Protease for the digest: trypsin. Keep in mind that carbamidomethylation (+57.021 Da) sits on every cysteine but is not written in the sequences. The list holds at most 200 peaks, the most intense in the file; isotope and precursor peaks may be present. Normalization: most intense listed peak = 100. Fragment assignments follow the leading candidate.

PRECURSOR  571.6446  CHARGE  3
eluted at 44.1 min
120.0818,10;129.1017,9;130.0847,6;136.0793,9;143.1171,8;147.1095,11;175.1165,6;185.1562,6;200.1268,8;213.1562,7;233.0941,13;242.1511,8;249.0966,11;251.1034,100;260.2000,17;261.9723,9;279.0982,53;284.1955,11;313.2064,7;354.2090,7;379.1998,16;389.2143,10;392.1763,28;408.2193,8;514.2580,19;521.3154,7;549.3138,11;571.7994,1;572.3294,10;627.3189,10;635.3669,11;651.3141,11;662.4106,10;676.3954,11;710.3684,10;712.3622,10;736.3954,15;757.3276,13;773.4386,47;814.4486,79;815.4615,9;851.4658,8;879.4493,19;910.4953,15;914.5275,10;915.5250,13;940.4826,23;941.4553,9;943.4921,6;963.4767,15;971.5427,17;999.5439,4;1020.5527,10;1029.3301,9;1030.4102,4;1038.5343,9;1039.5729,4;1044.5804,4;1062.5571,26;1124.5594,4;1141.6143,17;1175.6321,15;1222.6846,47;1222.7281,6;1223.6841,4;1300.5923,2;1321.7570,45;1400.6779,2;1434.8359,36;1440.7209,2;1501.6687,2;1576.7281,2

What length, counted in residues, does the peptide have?
Its length is 15 residues.

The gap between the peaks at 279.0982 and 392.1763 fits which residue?
Delta = 113.0781; match: leucine or isoleucine (L/I) (residue mass 113.0841).

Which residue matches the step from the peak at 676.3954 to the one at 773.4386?
The gap is 97.0432, which matches proline (P), residue mass 97.0528.

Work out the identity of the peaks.
129.1017: y1-H2O+ | 130.0847: y1-NH3+ | 242.1511: internal-LQ | 251.1034: a2+ | 260.2000: y2+ | 279.0982: b2+ | 284.1955: internal-IVA | 392.1763: b3+ | 676.3954: y6+ | 773.4386: y7+ | 910.4953: y8+ | 940.4826: b8+ | 1020.5527: y9-H2O+ | 1222.6846: y11+ | 1223.6841: y11+ isotope | 1321.7570: y12+ | 1434.8359: y13+

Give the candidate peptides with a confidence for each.
DYIVALQHPVTTDIK (secure)

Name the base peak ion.
Peak m/z 251.1034 -> a2+: the first 2 residues (DY), charge 1+, minus CO.

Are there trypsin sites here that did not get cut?
Count: 0.